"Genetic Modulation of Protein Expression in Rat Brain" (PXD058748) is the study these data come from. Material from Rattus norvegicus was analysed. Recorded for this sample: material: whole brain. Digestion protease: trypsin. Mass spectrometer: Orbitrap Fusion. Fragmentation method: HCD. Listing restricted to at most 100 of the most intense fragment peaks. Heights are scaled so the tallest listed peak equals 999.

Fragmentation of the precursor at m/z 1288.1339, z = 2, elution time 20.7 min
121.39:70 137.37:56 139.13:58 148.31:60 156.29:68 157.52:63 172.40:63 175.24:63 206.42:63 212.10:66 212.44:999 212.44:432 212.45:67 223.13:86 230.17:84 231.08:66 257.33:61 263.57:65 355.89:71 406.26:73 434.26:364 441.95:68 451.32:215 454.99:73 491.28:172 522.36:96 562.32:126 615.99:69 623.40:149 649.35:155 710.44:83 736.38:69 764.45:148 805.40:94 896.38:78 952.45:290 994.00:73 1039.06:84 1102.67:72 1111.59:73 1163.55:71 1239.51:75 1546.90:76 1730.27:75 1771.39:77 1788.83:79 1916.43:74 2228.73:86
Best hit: [TMTpro]-EGASSSEPNVSDSNAESTAK[TMTpro]
Estimated probability: 0.99
Alternatives: -
PTMs: a TMTpro tag on the N-terminus and a TMTpro tag on K20 | Theoretical neutral mass: 2574.2542 Da | Intensity explained: 35% | Bond coverage: 12 of 19 | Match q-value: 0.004 | Source protein: Diacylglycerol kinase gamma (Dgkg, P49620) | Location: 93-112 | Order not shown by the fragments: S6-E7, P8-N9, V10-D12, S13-E16
Assigned peaks: 406.26: a1 | 434.26: b1 | 451.32: y1 | 491.28: b2 | 522.36: y2 | 562.32: b3 | 623.40: y3 | 649.35: b4 | 710.44: y4 | 736.38: b5 | 805.40: b6-H2O | 952.45: b7 | 1111.59: y8 | 1163.55: b9